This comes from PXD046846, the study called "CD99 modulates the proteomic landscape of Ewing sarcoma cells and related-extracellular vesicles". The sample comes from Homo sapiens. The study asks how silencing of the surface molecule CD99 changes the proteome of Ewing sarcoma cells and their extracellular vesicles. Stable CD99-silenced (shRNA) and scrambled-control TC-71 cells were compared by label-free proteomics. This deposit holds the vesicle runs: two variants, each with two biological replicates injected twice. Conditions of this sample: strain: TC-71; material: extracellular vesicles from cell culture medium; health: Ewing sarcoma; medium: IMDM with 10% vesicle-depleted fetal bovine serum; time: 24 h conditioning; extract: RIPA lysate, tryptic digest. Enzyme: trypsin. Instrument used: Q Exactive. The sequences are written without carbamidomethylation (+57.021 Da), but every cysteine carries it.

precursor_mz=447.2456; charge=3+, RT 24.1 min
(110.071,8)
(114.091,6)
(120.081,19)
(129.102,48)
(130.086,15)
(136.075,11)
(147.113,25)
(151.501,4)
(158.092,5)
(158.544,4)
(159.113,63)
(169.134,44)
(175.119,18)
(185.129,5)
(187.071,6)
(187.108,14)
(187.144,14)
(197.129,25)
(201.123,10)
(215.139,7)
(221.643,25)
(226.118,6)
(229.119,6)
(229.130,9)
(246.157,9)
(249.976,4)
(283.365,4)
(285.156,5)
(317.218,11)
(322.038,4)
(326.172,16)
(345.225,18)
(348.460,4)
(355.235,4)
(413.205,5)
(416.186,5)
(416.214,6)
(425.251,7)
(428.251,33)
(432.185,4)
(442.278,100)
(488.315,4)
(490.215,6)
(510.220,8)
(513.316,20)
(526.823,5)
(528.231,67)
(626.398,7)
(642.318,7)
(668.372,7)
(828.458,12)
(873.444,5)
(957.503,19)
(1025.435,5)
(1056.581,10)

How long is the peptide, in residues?
Residues: 13.

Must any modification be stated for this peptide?
No modifications to list.

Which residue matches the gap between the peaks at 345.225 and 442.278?
The gap equals 97.053 and corresponds to proline (P), which has a residue mass of 97.053.

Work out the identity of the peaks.
175.119 y1 +R, 246.157 y2 +A, 345.225 y3 +V, 442.278 y4 +P, 221.643 y4++, 513.316 y5 +A, 626.398 y6 +I, 828.458 y8 +SD, 957.503 y9 +E, 1056.581 y10 +V, 187.108 b2 +SV, 158.092 y1-NH3, 229.130 y2-NH3, 425.251 y4-NH3, 159.113 a2, 169.134 int. VP-CO, 185.129 int. IA, 197.129 int. VP, 201.123 int. VE-CO, 229.119 int. VE, 326.172 int. PVE, 413.205 int. PVES, 528.231 int. PVESD

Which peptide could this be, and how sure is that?
SVPVESDIAPVAR (prob. 0.99)

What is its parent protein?
Alpha-2-macroglobulin (A2M, Q7SIH1, Bos taurus), residues 527 to 539.